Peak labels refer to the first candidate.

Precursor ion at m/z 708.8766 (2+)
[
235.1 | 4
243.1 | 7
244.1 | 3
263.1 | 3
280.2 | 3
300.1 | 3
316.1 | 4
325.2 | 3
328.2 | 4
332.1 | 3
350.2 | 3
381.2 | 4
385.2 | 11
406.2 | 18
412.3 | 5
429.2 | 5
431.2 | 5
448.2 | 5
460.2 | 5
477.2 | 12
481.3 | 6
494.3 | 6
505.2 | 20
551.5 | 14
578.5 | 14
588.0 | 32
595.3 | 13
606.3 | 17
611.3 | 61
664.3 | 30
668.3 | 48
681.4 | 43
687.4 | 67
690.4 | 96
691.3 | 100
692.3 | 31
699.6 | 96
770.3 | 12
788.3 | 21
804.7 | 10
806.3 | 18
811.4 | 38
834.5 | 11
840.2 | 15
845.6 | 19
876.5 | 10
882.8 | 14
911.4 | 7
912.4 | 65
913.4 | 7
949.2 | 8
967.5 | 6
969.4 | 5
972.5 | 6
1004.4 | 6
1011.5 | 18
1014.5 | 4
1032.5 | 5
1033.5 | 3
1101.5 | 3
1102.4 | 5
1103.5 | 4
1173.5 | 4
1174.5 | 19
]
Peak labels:
- 328.2: y2
- 385.2: y3
- 611.3: y5
- 811.4: y7
- 912.4: y8
- 1011.5: y9
- 1174.5: y10
- 588.0: y10^2
- 243.1: b2
- 406.2: b3
- 505.2: b4
- 606.3: b5
- 806.3: b7
- 1032.5: b9
- 687.4: b6-H2O
- 788.3: b7-H2O
- 1014.5: b9-H2O
- 477.2: a4
- 699.6: parent-H2O^2
- 913.4: y8 M+1
- 1033.5: b9 M+1
Hits:
1. IEYVTVTPEGFR(+6) (99%)
Elemental formula: C59[13C]6H99N15O20
Calculated mass: 1415.7392 Da
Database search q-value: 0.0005
Protein's organism: Homo sapiens
Precursor neutral mass: 1415.739 Da
Stretches of unproven order: I1-E2, V6-T7, P8-E9, F11-R12

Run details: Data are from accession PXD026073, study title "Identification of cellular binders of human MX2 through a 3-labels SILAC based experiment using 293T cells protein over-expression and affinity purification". The specimen is from Homo sapiens. Digestion: trypsin. Instrument: LTQ Orbitrap Velos. Fragment masses are of low resolution, good to about 0.5 m/z.